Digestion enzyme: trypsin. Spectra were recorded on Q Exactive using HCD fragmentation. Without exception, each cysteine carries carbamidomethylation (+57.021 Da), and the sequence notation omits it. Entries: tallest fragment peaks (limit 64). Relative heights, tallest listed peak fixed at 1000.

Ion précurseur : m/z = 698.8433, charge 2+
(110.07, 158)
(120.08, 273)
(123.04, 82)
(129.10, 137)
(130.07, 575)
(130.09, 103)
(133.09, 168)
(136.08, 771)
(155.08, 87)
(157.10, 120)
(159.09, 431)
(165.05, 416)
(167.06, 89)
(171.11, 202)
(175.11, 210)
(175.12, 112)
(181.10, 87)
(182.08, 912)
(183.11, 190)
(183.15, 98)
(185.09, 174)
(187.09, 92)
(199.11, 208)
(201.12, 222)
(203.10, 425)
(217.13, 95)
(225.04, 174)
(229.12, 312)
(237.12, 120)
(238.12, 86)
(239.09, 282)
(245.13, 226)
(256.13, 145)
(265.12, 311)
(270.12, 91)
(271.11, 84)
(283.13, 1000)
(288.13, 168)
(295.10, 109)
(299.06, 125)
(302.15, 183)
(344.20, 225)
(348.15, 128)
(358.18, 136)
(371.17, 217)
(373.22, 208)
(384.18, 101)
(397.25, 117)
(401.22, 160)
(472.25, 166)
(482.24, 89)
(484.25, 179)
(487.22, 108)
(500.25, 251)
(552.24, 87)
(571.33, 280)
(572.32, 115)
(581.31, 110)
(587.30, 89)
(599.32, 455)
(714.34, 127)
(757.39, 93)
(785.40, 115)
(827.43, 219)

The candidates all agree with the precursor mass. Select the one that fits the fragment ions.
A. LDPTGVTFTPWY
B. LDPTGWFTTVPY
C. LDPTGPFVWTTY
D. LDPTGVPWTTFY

C = LDPTGPFVWTTY. b and y ions with a match: 3 for A, 3 for B, 6 for C and 3 for D.

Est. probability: 0.99
Assignments: 120.08 = imm F, 136.08 = imm Y, 159.09 = imm W, 182.08 = y1, 201.12 = a2, 229.12 = b2, 256.13 = int. PTG, 265.12 = y2-H2O, 283.13 = y2, 302.15 = int. GPF, 344.20 = int. PFV, 384.18 = y3, 401.22 = int. GPFV, 484.25 = b5, 500.25 = int. PTGPF, 552.24 = y4-H2O, 599.32 = int. PTGPFV, 827.43 = b8